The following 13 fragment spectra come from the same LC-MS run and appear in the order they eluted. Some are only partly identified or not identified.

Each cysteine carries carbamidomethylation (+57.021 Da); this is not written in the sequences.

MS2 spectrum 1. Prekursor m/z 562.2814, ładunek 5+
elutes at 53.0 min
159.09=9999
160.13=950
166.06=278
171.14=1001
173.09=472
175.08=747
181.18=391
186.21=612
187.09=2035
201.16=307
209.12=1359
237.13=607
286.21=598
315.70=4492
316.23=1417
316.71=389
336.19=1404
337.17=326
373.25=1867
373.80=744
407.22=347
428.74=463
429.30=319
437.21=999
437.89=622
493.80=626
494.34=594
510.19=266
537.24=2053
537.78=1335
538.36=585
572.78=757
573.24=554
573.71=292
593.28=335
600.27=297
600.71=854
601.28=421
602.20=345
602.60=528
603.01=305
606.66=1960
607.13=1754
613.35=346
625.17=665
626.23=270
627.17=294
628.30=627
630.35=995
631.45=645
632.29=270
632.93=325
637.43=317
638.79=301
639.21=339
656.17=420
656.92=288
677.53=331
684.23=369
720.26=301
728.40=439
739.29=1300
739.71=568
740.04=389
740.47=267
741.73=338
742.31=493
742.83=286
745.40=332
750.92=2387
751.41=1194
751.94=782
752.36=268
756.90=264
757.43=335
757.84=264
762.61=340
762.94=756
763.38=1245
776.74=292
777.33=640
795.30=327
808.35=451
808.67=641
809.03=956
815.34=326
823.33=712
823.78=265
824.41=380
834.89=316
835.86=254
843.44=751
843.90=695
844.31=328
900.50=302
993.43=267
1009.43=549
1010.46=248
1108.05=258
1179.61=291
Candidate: SVVVHAGEDDLGKGGNQASLQN(deam)GNAGRR (0.95)
Modifications: deamidation on N22 | Mass error: -0.0 ppm | Species: Mus musculus
What each peak is: 159.09 (a2), 315.70 (y6 2+), 750.92 (y15 2+), 537.24 (y10 2+), 187.09 (b2), 373.25 (y7 2+), 739.29 (y22 3+), 437.21 (y8 2+), 630.35 (y6), 600.71 (y18 3+), 175.08 (y1), 286.21 (b3), 1009.43 (b10), 593.28 (b6), 745.40 (y7), 1179.61 (b12), 1010.46 (b10 13C)

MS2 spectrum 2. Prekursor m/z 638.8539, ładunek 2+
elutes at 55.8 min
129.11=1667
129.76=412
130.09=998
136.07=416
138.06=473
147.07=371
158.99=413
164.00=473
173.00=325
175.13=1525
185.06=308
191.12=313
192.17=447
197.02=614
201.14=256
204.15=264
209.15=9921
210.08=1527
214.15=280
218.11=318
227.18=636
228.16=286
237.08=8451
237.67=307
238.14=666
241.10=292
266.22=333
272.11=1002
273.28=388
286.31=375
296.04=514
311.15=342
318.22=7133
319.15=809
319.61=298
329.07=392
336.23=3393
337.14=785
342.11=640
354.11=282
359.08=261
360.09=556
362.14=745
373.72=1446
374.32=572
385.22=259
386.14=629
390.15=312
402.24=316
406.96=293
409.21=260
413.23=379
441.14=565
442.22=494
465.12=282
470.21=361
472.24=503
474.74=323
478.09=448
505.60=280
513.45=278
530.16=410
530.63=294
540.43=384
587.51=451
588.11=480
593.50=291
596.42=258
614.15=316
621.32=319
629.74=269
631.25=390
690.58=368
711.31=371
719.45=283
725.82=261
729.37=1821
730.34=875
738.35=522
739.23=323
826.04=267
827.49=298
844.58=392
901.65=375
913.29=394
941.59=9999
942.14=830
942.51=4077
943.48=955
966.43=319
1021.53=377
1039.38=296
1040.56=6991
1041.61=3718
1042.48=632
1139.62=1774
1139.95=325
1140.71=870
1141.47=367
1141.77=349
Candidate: HVVPN(deam)EVVVQR (0.80) or other (0.20)
What each peak is: 941.59 (y8), 209.15 (a2), 237.08 (b2), 318.22 (b3-H2O), 1040.56 (y9), 1041.61 (y9 13C), 336.23 (b3), 729.37 (y6), 1139.62 (y10), 175.13 (y1), 730.34 (y6 13C), 402.24 (y3), 385.22 (y3-NH3)

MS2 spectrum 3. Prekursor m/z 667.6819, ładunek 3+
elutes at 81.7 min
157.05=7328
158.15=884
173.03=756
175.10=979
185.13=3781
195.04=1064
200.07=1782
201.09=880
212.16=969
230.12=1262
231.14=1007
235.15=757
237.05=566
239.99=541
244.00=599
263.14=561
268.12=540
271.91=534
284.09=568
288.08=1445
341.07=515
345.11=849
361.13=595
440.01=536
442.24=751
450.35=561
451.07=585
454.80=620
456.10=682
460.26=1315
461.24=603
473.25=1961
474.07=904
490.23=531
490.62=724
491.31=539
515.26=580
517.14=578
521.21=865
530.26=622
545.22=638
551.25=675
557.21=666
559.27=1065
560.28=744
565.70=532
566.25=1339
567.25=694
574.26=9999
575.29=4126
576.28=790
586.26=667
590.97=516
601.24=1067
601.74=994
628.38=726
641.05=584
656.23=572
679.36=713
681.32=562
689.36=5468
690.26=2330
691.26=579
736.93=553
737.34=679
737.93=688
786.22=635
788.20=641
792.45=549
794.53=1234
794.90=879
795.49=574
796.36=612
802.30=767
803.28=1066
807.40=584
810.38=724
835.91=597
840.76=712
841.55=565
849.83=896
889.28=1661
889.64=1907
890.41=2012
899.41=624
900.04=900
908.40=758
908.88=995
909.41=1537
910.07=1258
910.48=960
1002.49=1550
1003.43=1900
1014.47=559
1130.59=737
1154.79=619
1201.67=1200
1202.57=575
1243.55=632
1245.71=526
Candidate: ALTQDDGVAKLSIN(deam)TPNSR (0.95)
Modifications: deamidation on N14 | Mass error: +3.2 ppm | Species: Mus musculus
What each peak is: 574.26 (y5), 157.05 (a2 or y1-H2O), 689.36 (y6), 575.29 (y5 13C), 185.13 (b2), 690.26 (y6 13C), 473.25 (y4), 1002.49 (y9), 909.41 (y17 2+), 566.25 (y10 2+), 794.53 (y15 2+), 1201.67 (y11), 601.24 (y11 2+), 175.10 (y1), 900.04 (y17-H2O 2+), 345.11 (y6 2+), 1130.59 (y10), 679.36 (y13 2+), 1202.57 (y11 13C), 736.93 (y14 2+), 268.12 (b3-H2O)

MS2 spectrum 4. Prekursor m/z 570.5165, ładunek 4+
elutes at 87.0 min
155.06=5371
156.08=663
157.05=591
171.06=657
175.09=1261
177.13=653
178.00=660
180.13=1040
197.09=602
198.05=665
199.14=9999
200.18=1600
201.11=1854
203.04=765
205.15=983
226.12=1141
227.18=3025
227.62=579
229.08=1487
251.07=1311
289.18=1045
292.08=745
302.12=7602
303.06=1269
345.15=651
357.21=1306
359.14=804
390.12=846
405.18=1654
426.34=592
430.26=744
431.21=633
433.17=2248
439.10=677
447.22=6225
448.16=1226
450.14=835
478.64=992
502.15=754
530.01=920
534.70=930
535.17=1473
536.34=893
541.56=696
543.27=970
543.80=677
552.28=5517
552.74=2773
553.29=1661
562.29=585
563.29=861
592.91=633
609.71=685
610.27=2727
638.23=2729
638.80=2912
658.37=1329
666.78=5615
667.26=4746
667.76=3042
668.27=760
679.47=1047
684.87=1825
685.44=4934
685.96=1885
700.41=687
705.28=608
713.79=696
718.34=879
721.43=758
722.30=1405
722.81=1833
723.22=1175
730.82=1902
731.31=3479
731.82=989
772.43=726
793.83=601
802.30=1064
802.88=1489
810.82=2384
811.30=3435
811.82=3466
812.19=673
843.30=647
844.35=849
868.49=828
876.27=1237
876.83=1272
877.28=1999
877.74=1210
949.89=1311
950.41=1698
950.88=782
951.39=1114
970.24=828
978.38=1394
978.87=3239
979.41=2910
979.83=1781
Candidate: IIPGFMCQGGDFTRHN(deam)GTGGR (0.99)
Modifications: deamidation on N16 | Mass error: -0.1 ppm | Species: Mus musculus
What each peak is: 199.14 (a2), 447.22 (y5), 666.78 (y13 2+), 552.28 (y10 2+), 731.31 (y14 2+), 811.30 (y15 2+), 978.87 (y18 2+), 227.18 (b2), 638.23 (y12 2+), 949.89 (y17 2+), 175.09 (y1), 448.16 (y5 13C), 289.18 (y3), 390.12 (y4), 430.26 (y5-NH3), 609.71 (y11 2+), 562.29 (y6)

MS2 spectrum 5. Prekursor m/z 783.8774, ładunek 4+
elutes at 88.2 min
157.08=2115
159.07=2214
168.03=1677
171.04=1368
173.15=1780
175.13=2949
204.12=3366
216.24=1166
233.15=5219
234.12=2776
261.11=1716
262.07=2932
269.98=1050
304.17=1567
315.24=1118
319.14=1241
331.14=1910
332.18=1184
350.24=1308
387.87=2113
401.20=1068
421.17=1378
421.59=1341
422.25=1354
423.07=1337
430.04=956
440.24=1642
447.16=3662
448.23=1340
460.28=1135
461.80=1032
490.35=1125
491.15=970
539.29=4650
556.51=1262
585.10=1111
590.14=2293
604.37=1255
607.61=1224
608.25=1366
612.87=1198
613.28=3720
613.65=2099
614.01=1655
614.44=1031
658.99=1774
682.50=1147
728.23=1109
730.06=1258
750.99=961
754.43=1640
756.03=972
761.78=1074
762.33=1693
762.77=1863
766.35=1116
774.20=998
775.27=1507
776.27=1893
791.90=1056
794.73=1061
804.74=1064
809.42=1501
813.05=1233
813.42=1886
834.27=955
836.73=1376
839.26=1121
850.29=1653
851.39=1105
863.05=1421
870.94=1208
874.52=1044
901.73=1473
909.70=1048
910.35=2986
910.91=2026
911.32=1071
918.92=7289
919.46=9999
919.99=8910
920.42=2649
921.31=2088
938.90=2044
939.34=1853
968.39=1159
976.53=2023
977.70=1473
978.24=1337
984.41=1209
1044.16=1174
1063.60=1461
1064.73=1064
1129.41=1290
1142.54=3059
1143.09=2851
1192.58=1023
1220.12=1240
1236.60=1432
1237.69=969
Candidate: FLCTGGVDPYADPN(deam)TCKGDSGGPLIVHKR (0.40) or other (0.60)
What each peak is: 919.46 (y8), 918.92 (y17 2+), 233.15 (a2), 539.29 (y4), 613.28 (y17 3+), 1142.54 (y21 2+), 175.13 (y1), 157.08 (y1-H2O), 976.53 (y9 or y18 2+), 261.11 (b2), 762.33 (y14 2+), 850.29 (b8), 440.24 (y3), 1063.60 (y10), 421.17 (b3), 813.05 (y15 2+), 851.39 (b8 13C), 1064.73 (y10 13C)

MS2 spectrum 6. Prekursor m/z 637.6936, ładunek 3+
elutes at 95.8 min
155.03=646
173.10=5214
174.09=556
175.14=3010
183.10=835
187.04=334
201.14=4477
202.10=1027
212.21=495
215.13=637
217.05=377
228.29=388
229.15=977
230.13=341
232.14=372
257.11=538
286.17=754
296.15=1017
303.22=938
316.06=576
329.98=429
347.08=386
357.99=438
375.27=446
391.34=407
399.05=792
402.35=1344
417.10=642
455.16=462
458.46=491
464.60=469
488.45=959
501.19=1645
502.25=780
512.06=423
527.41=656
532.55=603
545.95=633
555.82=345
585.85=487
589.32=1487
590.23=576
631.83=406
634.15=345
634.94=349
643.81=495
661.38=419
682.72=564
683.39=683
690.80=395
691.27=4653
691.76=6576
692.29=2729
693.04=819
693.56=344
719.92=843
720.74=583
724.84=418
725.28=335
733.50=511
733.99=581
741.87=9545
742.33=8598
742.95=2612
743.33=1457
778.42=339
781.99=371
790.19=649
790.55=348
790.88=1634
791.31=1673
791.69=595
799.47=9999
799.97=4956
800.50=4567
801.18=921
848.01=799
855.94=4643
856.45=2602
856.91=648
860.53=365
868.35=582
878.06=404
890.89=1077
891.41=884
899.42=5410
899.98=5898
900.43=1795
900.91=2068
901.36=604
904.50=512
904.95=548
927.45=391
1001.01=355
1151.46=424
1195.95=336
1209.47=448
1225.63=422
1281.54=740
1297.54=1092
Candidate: LSINTPN(deam)SRQPLTITVR (0.60) or LSIN(deam)TPNSRQPLTITVR (0.05) or LSINTPNSRQ(deam)PLTITVR (0.05) or other (0.30)
Localization is not certain.
What each peak is under the best match: 799.47 (y7 or y14 2+), 742.33 (y13 2+), 691.76 (y12 2+), 899.98 (y16 2+), 173.10 (a2), 855.94 (y15 2+), 201.14 (b2), 175.14 (y1), 790.88 (y14-H2O 2+ or y14-NH3 2+), 589.32 (y5), 296.15 (b3-H2O), 488.45 (y4), 183.10 (b2-H2O), 590.23 (y5 13C), 585.85 (y10 2+), 375.27 (y3), 927.45 (y8)

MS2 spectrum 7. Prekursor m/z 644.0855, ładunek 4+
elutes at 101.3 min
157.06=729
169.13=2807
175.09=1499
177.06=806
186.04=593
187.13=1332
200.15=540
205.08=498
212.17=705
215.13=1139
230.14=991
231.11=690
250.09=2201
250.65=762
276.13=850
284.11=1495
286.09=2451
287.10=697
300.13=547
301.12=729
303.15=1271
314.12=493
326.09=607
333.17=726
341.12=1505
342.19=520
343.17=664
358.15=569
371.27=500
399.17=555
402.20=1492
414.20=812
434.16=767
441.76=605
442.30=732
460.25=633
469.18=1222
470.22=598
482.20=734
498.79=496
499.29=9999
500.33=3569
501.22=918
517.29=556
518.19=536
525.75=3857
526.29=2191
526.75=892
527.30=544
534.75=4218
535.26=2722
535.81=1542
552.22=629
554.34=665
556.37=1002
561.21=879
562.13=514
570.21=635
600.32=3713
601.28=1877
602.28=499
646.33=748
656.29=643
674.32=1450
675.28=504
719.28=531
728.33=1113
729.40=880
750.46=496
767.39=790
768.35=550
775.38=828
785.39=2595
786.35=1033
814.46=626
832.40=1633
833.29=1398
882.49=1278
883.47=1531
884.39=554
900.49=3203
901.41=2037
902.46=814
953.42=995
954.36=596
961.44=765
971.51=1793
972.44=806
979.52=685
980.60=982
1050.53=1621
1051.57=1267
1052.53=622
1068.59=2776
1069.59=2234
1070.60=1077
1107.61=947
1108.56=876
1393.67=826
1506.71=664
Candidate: TKTETITGFQVDAIPAN(deam)GQTPVQR (0.90)
Modifications: deamidation on N17 | Mass error: -0.2 ppm | Species: Mus musculus
What each peak is: 499.29 (y4), 534.75 (y10 2+), 600.32 (y5), 500.33 (y4 13C), 900.49 (y8), 1068.59 (y10), 785.39 (y7), 286.09 (y2-NH3), 1069.59 (y10 13C), 250.09 (y4 2+), 901.41 (y8 13C), 601.28 (y5 13C), 971.51 (y9), 832.40 (b8), 1050.53 (y10-H2O), 883.47 (y8-NH3), 175.09 (y1), 402.20 (y3), 674.32 (b6), 882.49 (y8-H2O), 303.15 (y2), 1051.57 (y10-H2O 13C), 728.33 (y6), 786.35 (y7 13C), 953.42 (y9-H2O), 230.14 (b2), 1107.61 (b10), 561.21 (b5), 775.38 (b7), 972.44 (y9 13C), 767.39 (y7-H2O), 961.44 (b9-H2O), 646.33 (a6), 442.30 (b4-H2O), 157.06 (y1-H2O), 212.17 (b2-H2O), 979.52 (b9), 554.34 (b10 2+), 656.29 (b6-H2O), 460.25 (b4), 814.46 (b8-H2O), 954.36 (y9-H2O 13C), 884.39 (y8-NH3 13C), 314.12 (b3-NH3)

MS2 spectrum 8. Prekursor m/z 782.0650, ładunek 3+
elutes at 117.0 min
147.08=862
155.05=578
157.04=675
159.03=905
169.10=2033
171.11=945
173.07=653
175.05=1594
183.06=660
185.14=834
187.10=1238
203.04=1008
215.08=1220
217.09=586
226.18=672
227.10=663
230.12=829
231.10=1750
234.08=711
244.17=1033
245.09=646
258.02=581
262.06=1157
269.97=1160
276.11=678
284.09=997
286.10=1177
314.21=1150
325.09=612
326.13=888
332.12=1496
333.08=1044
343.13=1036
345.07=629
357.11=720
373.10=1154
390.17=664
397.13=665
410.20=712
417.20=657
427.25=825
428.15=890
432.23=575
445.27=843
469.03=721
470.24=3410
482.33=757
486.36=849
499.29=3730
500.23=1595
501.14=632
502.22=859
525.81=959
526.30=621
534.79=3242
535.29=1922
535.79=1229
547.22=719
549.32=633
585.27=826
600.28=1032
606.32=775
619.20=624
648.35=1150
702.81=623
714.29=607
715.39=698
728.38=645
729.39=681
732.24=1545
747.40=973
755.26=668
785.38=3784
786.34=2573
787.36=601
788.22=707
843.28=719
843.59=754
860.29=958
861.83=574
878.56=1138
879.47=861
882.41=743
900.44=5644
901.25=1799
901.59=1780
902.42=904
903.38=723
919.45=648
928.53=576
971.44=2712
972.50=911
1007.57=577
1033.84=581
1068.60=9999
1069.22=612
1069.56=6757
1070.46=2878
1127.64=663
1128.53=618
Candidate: TETITGFQVDAIPAN(deam)GQTPVQR (0.95)
Modifications: deamidation on N15 | Mass error: +1.1 ppm | Species: Mus musculus
What each peak is: 1068.60 (y10), 900.44 (y8), 785.38 (y7), 499.29 (y4), 534.79 (y10 2+), 971.44 (y9), 901.25 (y8 13C), 231.10 (b2), 500.23 (y4 13C), 175.05 (y1), 332.12 (b3), 286.10 (y2-NH3), 314.21 (b3-H2O), 878.56 (b8), 600.28 (y5), 203.04 (a2), 972.50 (y9 13C), 486.36 (y9 2+), 445.27 (b4), 585.27 (b6-H2O), 427.25 (b4-H2O), 882.41 (y8-H2O), 157.04 (y1-H2O), 417.20 (a4), 728.38 (y6)

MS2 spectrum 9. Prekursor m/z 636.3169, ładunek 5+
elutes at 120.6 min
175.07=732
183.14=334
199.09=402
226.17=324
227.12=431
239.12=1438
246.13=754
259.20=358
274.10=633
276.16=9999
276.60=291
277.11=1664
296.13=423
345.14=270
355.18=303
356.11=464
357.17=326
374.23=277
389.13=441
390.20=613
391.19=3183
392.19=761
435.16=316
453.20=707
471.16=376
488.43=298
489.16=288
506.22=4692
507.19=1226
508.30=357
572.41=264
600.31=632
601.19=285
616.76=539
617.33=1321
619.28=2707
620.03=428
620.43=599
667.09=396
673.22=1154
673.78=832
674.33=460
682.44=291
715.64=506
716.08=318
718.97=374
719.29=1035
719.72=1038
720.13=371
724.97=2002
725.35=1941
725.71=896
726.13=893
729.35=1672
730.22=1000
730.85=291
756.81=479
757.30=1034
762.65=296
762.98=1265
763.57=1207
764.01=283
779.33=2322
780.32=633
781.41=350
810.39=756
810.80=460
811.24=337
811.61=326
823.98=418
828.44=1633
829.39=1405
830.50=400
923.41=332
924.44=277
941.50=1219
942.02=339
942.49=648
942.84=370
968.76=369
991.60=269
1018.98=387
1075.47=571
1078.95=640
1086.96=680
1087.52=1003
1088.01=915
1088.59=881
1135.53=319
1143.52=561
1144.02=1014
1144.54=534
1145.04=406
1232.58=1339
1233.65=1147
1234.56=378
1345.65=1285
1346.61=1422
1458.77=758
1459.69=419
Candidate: HTTIFEVLPEKADRDQYELLCLDN(deam)TR (0.95)
Modifications: deamidation on N24 | Mass error: +1.0 ppm | Species: Mus musculus
What each peak is: 276.16 (y2), 506.22 (y4), 391.19 (y3), 619.28 (y5), 779.33 (y6), 724.97 (b18 3+), 729.35 (b6), 828.44 (b7), 239.12 (b2), 762.98 (b19 3+), 507.19 (y4 13C), 941.50 (b8), 1144.02 (b19 2+), 1087.52 (b18 2+), 730.22 (b6 13C), 392.19 (y3 13C), 175.07 (y1), 453.20 (b4), 780.32 (y6 13C), 600.31 (b5), 390.20 (y6 2+), 227.12 (b4 2+), 942.02 (y15 2+), 489.16 (y4-NH3)

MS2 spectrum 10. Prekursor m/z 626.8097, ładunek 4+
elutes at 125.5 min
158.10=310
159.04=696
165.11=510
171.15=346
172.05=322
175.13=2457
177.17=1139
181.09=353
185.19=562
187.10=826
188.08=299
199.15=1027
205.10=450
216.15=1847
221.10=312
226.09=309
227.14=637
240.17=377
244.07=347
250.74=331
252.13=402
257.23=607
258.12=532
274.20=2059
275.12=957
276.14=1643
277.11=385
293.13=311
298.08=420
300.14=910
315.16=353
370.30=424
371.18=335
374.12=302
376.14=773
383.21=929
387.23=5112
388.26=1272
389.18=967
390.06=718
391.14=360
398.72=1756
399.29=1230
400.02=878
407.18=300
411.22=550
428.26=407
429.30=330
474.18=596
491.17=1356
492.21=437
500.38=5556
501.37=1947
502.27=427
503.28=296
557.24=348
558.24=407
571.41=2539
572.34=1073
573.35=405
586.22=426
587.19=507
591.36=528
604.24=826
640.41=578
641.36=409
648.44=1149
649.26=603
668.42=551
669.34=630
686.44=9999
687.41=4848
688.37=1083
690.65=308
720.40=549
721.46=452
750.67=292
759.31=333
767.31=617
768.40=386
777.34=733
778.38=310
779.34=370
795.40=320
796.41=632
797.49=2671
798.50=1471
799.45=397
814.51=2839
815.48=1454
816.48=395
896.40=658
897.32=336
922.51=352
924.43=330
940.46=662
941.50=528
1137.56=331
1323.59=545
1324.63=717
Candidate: TNCDLYEKLGEYGFQN(deam)AILVR (0.95)
Modifications: deamidation on N16 | Mass error: +1.7 ppm | Species: Mus musculus
What each peak is: 686.44 (y6), 500.38 (y4), 387.23 (y3), 687.41 (y6 13C), 814.51 (y7), 797.49 (y7-NH3), 571.41 (y5), 175.13 (y1), 274.20 (y2), 501.37 (y4 13C), 216.15 (b2), 798.50 (y7-NH3 13C), 815.48 (y7 13C), 491.17 (b4), 388.26 (y3 13C), 572.34 (y5 13C), 199.15 (b2-NH3), 604.24 (b5), 376.14 (b3), 896.40 (b7), 767.31 (b6), 257.23 (y2-NH3), 474.18 (b4-NH3), 668.42 (y6-H2O), 1323.59 (b11), 591.36 (y10 2+), 587.19 (b5-NH3), 492.21 (b4 13C), 586.22 (b5-H2O), 370.30 (y3-NH3), 768.40 (b6 13C), 897.32 (b7 13C), 1137.56 (b9), 158.10 (y1-NH3)

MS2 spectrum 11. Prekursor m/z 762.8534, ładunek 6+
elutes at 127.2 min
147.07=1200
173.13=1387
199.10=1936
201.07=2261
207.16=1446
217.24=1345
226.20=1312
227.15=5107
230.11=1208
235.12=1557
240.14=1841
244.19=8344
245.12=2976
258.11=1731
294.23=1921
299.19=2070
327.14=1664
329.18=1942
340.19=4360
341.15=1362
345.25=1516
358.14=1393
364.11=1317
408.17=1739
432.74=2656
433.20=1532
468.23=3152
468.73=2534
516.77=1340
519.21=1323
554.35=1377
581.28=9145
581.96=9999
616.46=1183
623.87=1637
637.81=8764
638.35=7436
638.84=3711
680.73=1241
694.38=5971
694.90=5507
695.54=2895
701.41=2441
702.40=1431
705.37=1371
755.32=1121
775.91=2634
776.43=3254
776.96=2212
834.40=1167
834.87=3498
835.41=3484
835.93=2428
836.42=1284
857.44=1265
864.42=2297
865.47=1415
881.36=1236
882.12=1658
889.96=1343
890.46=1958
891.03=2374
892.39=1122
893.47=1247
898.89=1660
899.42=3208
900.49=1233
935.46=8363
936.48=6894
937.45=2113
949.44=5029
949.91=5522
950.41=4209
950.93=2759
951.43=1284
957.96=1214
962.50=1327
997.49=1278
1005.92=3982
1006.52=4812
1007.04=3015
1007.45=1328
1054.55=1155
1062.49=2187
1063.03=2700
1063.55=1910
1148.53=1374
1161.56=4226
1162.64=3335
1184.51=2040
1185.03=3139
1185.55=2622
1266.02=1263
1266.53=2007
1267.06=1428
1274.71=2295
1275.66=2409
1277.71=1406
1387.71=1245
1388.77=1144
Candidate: RHPYFYAPELLYYAEQYN(deam)EILTQCCAEADKESCLTPK (0.75) or RHPYFYAPELLYYAEQYNEILTQ(deam)CCAEADKESCLTPK (0.05) or other (0.20)
Localization is not certain.
What each peak is under the best match: 581.28 (b9 2+), 637.81 (b10 2+), 935.46 (b7), 244.19 (y2), 694.38 (b11 2+), 949.44 (y16 2+), 1161.56 (b9), 1005.92 (y17 2+), 834.87 (y14 2+), 1162.64 (b9 13C), 468.23 (b7 2+), 432.74 (b6 2+), 775.91 (b12 2+), 701.41 (b5), 864.42 (b6), 1274.71 (b10), 1062.49 (y18 2+ or y26 3+), 1184.51 (y20 2+), 1266.53 (y21 2+), 294.23 (b2), 345.25 (y3), 702.40 (b5 13C), 865.47 (b6 13C), 1277.71 (y11), 173.13 (y3 2+), 554.35 (b4), 1148.53 (y10), 705.37 (y6), 516.77 (b8 2+), 962.50 (y8), 226.20 (y2-H2O), 857.44 (b13 2+), 1387.71 (b11), 147.07 (y1), 834.40 (y7)

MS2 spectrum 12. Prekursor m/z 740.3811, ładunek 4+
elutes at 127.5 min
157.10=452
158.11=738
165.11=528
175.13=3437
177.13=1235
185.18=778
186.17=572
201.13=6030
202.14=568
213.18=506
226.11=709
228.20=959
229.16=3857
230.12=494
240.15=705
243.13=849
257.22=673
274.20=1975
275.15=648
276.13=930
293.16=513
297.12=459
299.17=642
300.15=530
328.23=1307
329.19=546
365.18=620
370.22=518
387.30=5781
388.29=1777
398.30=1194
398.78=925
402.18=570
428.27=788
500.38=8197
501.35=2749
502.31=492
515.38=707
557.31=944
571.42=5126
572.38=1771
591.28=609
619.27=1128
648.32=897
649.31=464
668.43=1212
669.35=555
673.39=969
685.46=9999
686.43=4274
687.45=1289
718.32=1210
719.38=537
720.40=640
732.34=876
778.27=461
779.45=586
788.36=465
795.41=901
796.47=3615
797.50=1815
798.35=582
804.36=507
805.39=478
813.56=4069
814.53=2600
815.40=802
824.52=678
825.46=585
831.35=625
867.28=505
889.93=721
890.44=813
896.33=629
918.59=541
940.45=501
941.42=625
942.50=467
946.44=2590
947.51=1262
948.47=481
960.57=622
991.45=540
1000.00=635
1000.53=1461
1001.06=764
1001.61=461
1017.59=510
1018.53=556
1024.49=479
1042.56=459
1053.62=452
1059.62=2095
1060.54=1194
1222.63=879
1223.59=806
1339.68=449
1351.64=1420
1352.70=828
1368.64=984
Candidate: N(deam)LVKTNCDLYEKLGEYGFQNAILVR (0.98)
Modifications: deamidation on N1 | Mass error: -0.1 ppm | Species: Mus musculus
What each peak is: 685.46 (y6), 500.38 (y4), 201.13 (a2), 387.30 (y3), 571.42 (y5), 686.43 (y6 13C), 813.56 (y7), 229.16 (b2), 175.13 (y1), 501.35 (y4 13C), 814.53 (y7 13C), 946.44 (b8), 1059.62 (b9), 274.20 (y2), 388.29 (y3 13C), 572.38 (y5 13C), 1351.64 (b11), 328.23 (b3), 947.51 (b8 13C), 668.43 (y6-NH3), 1060.54 (b9 13C), 557.31 (b5), 648.32 (b16 3+), 1222.63 (b10), 1352.70 (b11 13C), 1223.59 (b10 13C), 428.27 (a4), 158.11 (y1-NH3), 889.93 (b15 2+), 257.22 (y2-NH3), 1000.00 (b17 2+), 831.35 (b7), 960.57 (y8), 669.35 (y6-NH3 13C), 370.22 (y3-NH3), 1017.59 (y9), 1042.56 (b9-NH3), 157.10 (y1-H2O)

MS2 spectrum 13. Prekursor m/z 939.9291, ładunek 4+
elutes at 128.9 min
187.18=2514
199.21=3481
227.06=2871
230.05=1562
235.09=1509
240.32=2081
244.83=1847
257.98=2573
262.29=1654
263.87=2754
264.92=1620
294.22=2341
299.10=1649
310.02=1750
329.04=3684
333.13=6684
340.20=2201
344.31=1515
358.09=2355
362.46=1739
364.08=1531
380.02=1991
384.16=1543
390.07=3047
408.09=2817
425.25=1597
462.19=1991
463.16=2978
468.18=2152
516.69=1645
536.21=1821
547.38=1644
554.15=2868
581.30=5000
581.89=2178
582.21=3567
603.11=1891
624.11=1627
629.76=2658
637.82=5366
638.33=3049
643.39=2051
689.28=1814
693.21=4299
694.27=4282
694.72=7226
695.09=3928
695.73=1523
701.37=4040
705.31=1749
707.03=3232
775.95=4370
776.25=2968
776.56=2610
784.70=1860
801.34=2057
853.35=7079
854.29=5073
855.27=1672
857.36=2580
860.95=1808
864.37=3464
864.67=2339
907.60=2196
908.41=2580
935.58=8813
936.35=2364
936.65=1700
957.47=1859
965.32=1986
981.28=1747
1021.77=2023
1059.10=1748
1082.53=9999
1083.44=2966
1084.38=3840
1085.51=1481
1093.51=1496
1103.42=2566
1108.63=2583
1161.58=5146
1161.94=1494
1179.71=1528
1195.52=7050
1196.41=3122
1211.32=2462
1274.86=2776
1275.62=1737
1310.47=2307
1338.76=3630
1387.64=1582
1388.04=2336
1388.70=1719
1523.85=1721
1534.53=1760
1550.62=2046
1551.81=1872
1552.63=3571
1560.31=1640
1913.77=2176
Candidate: RHPYFYAPELLYYAEQYN(deam)EILTQCCAEADK (0.50) or RHPYFYAPELLYYAEQ(deam)YNEILTQCCAEADK (0.40)
Localization is not certain.
Species: Mus musculus
What each peak is under the best match: 1082.53 (y9), 694.72 (b11 2+), 853.35 (y7), 1195.52 (y10), 333.13 (y3), 637.82 (b10 2+), 1161.58 (b9), 581.30 (b9 2+), 775.95 (b12 2+), 693.21 (y6), 701.37 (b5), 1552.63 (y13), 864.37 (b6), 1196.41 (y10 13C), 1083.44 (y9 13C), 554.15 (b4), 857.36 (b13 2+), 1103.42 (b17 2+), 294.22 (b2), 1913.77 (b15), 468.18 (b7 2+), 1550.62 (b12), 1021.77 (b16 2+), 462.19 (y4), 1551.81 (b12 13C), 957.47 (b15 2+), 536.21 (b4-H2O), 981.28 (y8), 1523.85 (b24-H2O 2+), 1388.70 (b22 2+), 262.29 (y2), 516.69 (b8 2+), 1387.64 (b11)

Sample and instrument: The material is from Mus musculus. Proteins were digested with trypsin. Low-resolution MS/MS; allow 0.5 m/z on fragment masses.